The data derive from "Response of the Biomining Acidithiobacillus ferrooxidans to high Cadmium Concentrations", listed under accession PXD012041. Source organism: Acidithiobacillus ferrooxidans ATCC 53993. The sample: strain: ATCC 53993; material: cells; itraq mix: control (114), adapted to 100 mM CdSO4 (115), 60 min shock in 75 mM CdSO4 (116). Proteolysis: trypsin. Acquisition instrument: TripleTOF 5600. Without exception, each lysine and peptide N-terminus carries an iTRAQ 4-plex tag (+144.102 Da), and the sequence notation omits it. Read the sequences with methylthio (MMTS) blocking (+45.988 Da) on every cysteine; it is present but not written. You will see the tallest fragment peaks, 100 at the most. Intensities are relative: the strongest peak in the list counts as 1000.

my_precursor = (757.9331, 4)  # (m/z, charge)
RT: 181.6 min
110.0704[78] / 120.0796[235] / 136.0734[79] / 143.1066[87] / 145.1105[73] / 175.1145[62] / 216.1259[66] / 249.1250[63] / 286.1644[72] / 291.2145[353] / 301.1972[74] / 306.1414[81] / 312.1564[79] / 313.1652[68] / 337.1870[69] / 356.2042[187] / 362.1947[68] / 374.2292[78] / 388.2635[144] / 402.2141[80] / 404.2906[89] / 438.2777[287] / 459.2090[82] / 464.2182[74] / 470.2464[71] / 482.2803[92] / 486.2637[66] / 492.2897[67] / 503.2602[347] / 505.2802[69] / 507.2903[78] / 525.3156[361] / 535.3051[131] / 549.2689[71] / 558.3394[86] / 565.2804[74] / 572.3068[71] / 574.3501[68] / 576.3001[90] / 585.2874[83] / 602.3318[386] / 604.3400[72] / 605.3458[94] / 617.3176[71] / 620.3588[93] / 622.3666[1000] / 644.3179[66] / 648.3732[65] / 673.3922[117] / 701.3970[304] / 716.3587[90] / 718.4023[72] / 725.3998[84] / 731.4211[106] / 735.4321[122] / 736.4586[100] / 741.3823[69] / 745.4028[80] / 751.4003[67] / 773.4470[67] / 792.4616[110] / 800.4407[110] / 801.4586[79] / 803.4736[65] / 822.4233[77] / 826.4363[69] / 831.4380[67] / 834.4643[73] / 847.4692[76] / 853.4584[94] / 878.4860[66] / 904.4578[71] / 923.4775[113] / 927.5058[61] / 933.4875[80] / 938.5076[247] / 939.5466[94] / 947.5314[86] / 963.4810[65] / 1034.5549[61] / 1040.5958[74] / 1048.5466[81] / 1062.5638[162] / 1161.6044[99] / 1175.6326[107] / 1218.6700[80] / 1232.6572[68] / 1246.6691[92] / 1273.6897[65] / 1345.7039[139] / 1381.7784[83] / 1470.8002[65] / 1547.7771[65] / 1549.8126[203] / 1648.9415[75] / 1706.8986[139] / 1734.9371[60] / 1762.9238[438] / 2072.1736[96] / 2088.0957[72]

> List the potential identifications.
{"AGTEVVVFDRYPAVGGLLTFGIPSFK": "99%"}

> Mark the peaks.
120.0796 immonium F, 136.0734 immonium Y, 145.1105 intact tag, 249.1250 int. TF, 291.2145 y(1), 356.2042 b(3)-18, 438.2777 y(2), 503.2602 b(4), 525.3156 y(3), 602.3318 b(5), 605.3458 y(4)-17, 622.3666 y(4), 701.3970 b(6), 731.4211 y(13)-18^2+, 792.4616 y(6), 853.4584 b(15)^2+, 938.5076 b(17)^2+, 939.5466 y(7), 947.5314 b(8), 1040.5958 y(8), 1062.5638 b(9), 1218.6700 b(10), 1549.8126 b(13), 1734.9371 a(16), 1762.9238 b(16)

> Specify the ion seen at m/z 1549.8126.
m/z 1549.8126 is b(13): the first 13 residues (AGTEVVVFDRYPA), charge 1+.

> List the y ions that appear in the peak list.
y1, y2, y3, y4, y6, y7 and y8.

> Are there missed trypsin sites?
1 missed, following R10.

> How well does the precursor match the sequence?
The calculated m/z comes out at 757.9242, for an error of +11.7 ppm.